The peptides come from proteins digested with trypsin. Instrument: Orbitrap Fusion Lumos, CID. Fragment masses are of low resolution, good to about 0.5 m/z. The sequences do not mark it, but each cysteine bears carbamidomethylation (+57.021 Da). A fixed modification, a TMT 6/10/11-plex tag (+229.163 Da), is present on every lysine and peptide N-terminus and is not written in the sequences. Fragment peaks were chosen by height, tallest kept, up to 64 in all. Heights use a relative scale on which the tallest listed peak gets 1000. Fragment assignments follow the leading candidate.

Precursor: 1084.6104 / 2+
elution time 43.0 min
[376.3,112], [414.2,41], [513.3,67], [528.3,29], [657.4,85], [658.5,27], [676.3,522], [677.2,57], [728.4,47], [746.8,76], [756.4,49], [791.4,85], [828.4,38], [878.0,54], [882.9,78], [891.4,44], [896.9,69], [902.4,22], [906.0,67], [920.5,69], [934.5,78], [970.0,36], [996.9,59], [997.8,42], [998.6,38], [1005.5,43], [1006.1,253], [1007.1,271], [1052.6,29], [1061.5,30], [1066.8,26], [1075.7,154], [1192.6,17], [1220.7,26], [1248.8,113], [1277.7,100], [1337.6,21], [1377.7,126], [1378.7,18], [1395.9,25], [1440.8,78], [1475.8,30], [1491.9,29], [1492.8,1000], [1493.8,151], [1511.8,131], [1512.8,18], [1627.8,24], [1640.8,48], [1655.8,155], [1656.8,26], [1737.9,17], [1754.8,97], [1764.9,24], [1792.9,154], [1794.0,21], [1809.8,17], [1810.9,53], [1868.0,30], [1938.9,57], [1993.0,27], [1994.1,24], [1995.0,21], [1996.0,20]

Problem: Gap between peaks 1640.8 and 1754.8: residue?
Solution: Peak-to-peak difference 114.0; matches asparagine (N), residue mass 114.0.

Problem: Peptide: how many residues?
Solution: 12 residues in total.

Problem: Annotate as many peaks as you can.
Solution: {"y(1)": 376.3, "b(2)": 414.2, "y(2)": 513.3, "b(3)": 528.3, "b(4)": 657.4, "y(3)": 676.3, "y(3) isotope": 677.2, "b(5)": 728.4, "b(9)^2": 746.8, "y(8)^2": 756.4, "y(4)": 791.4, "b(10)^2": 828.4, "y(10)^2": 878.0, "b(6)": 891.4, "b(11)^2": 896.9, "y(5)-H2O": 902.4, "y(5)": 920.5, "y(11)^2": 934.5, "precursor-H2O^2": 1075.7, "a(7)": 1220.7, "b(7)": 1248.8, "y(6)": 1277.7, "b(8)": 1377.7, "b(8) isotope": 1378.7, "y(7)": 1440.8, "b(9)-NH3": 1475.8, "b(9)": 1492.8, "y(8)": 1511.8, "y(8) isotope": 1512.8, "a(10)": 1627.8, "y(9)": 1640.8, "b(10)": 1655.8, "b(10) isotope": 1656.8, "y(10)-NH3": 1737.9, "y(10)": 1754.8, "a(11)": 1764.9, "b(11)": 1792.9, "b(11) isotope": 1794.0, "y(11)": 1868.0}

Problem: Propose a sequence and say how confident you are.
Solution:
1. AINEAYKEDYHK - 99%